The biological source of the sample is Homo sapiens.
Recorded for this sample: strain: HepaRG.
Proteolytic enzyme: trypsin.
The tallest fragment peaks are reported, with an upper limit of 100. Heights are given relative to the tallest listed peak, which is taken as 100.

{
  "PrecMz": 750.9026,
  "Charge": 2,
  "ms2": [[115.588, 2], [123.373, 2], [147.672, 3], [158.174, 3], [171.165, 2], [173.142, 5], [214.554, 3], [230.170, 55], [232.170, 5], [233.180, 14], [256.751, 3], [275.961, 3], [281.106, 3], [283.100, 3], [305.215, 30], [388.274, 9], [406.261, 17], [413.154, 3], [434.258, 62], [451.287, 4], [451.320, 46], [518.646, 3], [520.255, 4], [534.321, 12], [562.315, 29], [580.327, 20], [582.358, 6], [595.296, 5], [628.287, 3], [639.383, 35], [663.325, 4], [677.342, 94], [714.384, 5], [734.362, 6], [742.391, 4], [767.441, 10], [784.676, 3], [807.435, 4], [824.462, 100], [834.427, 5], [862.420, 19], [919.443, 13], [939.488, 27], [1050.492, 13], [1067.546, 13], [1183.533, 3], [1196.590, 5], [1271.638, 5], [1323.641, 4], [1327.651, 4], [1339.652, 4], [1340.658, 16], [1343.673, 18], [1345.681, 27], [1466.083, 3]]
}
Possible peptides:
- [+304.2071]-EQDGQGMK[+304.2071] (99%)
Elemental formula: C50[13C]14H107N13[15N]4O21S | Theoretical neutral mass: 1499.7899 Da | Error: +0.5 ppm | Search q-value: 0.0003 | Protein: Protein unc-93 homolog B1 (UNC93B1, Q9H1C4) | Organism: Homo sapiens | Measured neutral mass: 1499.791 Da
Ions assigned: 305.215 tag ion, 406.261 a1, 434.258 b1, 451.320 y1, 534.321 a2, 562.315 b2, 582.358 y2, 639.383 y3, 677.342 b3, 734.362 b4, 742.391 p-NH3(2+), 767.441 y4, 807.435 y5-NH3, 824.462 y5, 834.427 a5, 862.420 b5, 919.443 b6, 939.488 y6, 1050.492 b7, 1067.546 y7